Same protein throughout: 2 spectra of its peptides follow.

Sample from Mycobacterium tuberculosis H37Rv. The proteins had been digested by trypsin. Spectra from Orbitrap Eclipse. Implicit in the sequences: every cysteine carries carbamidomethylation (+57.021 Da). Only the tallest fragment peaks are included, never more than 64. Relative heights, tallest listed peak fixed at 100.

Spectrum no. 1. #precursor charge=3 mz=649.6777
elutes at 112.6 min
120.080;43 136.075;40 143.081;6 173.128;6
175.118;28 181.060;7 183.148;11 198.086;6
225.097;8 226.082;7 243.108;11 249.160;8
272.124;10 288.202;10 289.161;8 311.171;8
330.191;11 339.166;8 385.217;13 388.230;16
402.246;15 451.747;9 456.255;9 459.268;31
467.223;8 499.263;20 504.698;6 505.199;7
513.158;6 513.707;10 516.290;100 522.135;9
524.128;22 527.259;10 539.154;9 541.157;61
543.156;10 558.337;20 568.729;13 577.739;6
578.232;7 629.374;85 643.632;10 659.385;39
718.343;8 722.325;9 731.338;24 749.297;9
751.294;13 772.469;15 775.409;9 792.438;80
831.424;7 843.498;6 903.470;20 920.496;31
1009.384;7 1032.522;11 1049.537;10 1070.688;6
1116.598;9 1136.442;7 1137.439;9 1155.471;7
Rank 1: AAELFDAIGSEAITVAVGGR [almost certain, 99%]
Annotation:
120.080;43 [F immonium] 136.075;40 [unknown] 143.081;6 [b2+] 173.128;6 [unknown]
175.118;28 [y1+] 181.060;7 [unknown] 183.148;11 [unknown] 198.086;6 [unknown]
225.097;8 [unknown] 226.082;7 [unknown] 243.108;11 [unknown] 249.160;8 [unknown]
272.124;10 [b3+] 288.202;10 [unknown] 289.161;8 [y3+] 311.171;8 [unknown]
330.191;11 [y7++] 339.166;8 [unknown] 385.217;13 [unknown] 388.230;16 [y4+]
402.246;15 [unknown] 451.747;9 [unknown] 456.255;9 [unknown] 459.268;31 [y5+]
467.223;8 [unknown] 499.263;20 [unknown] 504.698;6 [unknown] 505.199;7 [unknown]
513.158;6 [unknown] 513.707;10 [unknown] 516.290;100 [unknown] 522.135;9 [unknown]
524.128;22 [unknown] 527.259;10 [unknown] 539.154;9 [unknown] 541.157;61 [unknown]
543.156;10 [unknown] 558.337;20 [y6+] 568.729;13 [unknown] 577.739;6 [unknown]
578.232;7 [unknown] 629.374;85 [unknown] 643.632;10 [unknown] 659.385;39 [y7+]
718.343;8 [b7+] 722.325;9 [unknown] 731.338;24 [unknown] 749.297;9 [unknown]
751.294;13 [unknown] 772.469;15 [y8+] 775.409;9 [unknown] 792.438;80 [unknown]
831.424;7 [b8+] 843.498;6 [y9+] 903.470;20 [unknown] 920.496;31 [unknown]
1009.384;7 [unknown] 1032.522;11 [unknown] 1049.537;10 [unknown] 1070.688;6 [unknown]
1116.598;9 [y12+] 1136.442;7 [unknown] 1137.439;9 [unknown] 1155.471;7 [unknown]

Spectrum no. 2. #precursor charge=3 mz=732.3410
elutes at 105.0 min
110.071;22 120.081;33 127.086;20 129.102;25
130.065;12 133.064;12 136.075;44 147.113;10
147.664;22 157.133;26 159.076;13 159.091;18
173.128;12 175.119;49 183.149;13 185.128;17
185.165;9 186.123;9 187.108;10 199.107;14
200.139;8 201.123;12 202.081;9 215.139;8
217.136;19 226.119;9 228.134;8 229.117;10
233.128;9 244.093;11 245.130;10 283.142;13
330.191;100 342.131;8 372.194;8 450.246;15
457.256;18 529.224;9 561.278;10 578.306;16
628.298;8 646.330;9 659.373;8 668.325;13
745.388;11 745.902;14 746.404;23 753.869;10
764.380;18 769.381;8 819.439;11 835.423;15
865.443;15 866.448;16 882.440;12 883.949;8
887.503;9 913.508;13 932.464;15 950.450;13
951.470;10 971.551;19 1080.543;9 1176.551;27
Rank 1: DAGADVVLDYPEDAWQFAGR [almost certain, 99%]
Annotation:
110.071;22 [unknown] 120.081;33 [F immonium] 127.086;20 [unknown] 129.102;25 [unknown]
130.065;12 [unknown] 133.064;12 [unknown] 136.075;44 [Y immonium] 147.113;10 [unknown]
147.664;22 [unknown] 157.133;26 [unknown] 159.076;13 [a2+] 159.091;18 [W immonium]
173.128;12 [unknown] 175.119;49 [y1+] 183.149;13 [unknown] 185.128;17 [unknown]
185.165;9 [unknown] 186.123;9 [unknown] 187.108;10 [unknown] 199.107;14 [unknown]
200.139;8 [unknown] 201.123;12 [unknown] 202.081;9 [unknown] 215.139;8 [unknown]
217.136;19 [unknown] 226.119;9 [unknown] 228.134;8 [unknown] 229.117;10 [unknown]
233.128;9 [unknown] 244.093;11 [b3+] 245.130;10 [unknown] 283.142;13 [unknown]
330.191;100 [unknown] 342.131;8 [PED internal] 372.194;8 [unknown] 450.246;15 [y4+]
457.256;18 [unknown] 529.224;9 [b6+] 561.278;10 [y5-NH3+] 578.306;16 [y5+]
628.298;8 [b7+] 646.330;9 [unknown] 659.373;8 [unknown] 668.325;13 [unknown]
745.388;11 [unknown] 745.902;14 [unknown] 746.404;23 [unknown] 753.869;10 [unknown]
764.380;18 [y6+] 769.381;8 [unknown] 819.439;11 [unknown] 835.423;15 [y7+]
865.443;15 [unknown] 866.448;16 [unknown] 882.440;12 [unknown] 883.949;8 [unknown]
887.503;9 [unknown] 913.508;13 [unknown] 932.464;15 [unknown] 950.450;13 [y8+]
951.470;10 [unknown] 971.551;19 [unknown] 1080.543;9 [unknown] 1176.551;27 [y10+]

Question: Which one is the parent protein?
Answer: Probable quinone reductase Qor (NADPH:quinone reductase) (Zeta-crystallin homolog protein) (qor, O53146).

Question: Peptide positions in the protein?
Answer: DAGADVVLDYPEDAWQFAGR (184-203), AAELFDAIGSEAITVAVGGR (283-302).

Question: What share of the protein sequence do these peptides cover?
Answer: The peptides cover 40 of the 328 residues, i.e. 12%.